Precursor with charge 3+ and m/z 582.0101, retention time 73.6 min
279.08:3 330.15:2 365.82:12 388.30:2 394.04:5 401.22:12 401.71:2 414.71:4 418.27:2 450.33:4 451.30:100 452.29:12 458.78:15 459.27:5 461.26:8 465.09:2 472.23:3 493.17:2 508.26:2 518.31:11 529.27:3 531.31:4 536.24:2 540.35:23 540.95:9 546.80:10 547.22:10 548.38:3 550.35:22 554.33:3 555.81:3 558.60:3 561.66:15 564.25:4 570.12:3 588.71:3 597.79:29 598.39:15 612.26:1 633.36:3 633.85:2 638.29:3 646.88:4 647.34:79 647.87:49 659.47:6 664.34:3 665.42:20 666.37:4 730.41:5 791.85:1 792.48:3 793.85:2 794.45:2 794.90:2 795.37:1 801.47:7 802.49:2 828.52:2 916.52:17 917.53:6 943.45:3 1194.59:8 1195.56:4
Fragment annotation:
ion	m/z
y1 +K[TMTpro]	451.30
y2 +V	550.35
y3 +D	665.42
y4 +Y	828.52
y4++	414.71
y5 +D	943.45
y5++	472.23
b1 +[TMTpro]-L	418.27
b2 +I	531.31
b3 +Q	659.47
b4 +A	730.41
b4++	365.82
b5 +A	801.47
b5++	401.22
b6 +D	916.52
b6++	458.78
b7++ +Y	540.35
b8 +D	1194.59
b8++	597.79
b9++ +V	647.34
b9-H2O++	638.29
y1 M+1	452.29
y3 M+1	666.37
b5 M+1	802.49
b6 M+1	917.53
Possible sequences:
1. [TMTpro]-LIQAADYDVK[TMTpro], confident, 99%
Monoisotopic mass: 1743.0064 Da | Cleavages seen: 9 of 9 | Source protein: ATP-dependent Clp protease ATP-binding subunit ClpX (clpX, A0A291Q880) | Location: 168-177 | Protein's organism: Streptomyces formicae

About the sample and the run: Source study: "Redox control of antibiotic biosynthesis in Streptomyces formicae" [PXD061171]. Sample origin: Streptomyces formicae. Conditions of this sample: material: whole-cell biomass; medium: SFM agar; time: 5 days growth. Digestion enzyme: trypsin. Data were collected with CID fragmentation on Orbitrap Eclipse. Fragment m/z values are accurate only to about 0.5.